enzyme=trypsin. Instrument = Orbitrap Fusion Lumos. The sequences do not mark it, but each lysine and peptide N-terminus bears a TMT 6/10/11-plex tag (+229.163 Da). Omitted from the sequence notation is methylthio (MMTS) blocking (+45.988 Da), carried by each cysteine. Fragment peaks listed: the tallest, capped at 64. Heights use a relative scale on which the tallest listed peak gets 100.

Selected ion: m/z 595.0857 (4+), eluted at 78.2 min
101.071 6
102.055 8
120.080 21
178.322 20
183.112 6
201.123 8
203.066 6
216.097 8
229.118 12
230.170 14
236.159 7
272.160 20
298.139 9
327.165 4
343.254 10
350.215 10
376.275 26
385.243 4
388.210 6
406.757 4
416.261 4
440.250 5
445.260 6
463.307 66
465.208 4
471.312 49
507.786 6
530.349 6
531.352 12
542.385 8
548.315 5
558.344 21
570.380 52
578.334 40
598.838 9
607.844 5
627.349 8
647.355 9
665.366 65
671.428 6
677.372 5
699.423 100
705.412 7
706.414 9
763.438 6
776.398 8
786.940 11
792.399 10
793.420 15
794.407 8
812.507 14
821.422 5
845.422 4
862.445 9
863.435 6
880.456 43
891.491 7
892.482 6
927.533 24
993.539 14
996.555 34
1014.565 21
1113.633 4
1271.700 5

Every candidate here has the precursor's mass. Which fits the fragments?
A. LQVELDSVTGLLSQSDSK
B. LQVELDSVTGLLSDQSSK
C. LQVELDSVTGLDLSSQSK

(A)

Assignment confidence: secure
Fragment annotation:
| m/z | ion |
|---|---|
| 699.423 | b4 |
| 463.307 | y2 |
| 665.366 | y4 |
| 570.380 | b3 |
| 471.312 | b2 |
| 880.456 | y6 |
| 578.334 | y3 |
| 996.555 | b7-H2O |
| 376.275 | y1 |
| 927.533 | b6 |
| 1014.565 | b7 |
| 272.160 | int. TGL |
| 793.420 | y5 |
| 993.539 | y7 |
| 230.170 | intact tag |
| 812.507 | b5 |
| 229.118 | int. VE |
| 343.254 | b1 |
| 862.445 | y6-H2O |
| 647.355 | y4-H2O |
| 201.123 | int. VT |
| 216.097 | int. SQ |
| 776.398 | y5-NH3 |
| 102.055 | E immonium |
| 542.385 | a3 |
| 203.066 | int. DS |
| 388.210 | y5-H2O^2+ |
| 671.428 | a4 |
| 863.435 | y6-NH3 |
| 183.112 | int. VT-H2O |
| 101.071 | Q immonium |
| 1271.700 | b10 |
| 385.243 | int. TGLL |
| 1113.633 | b8 |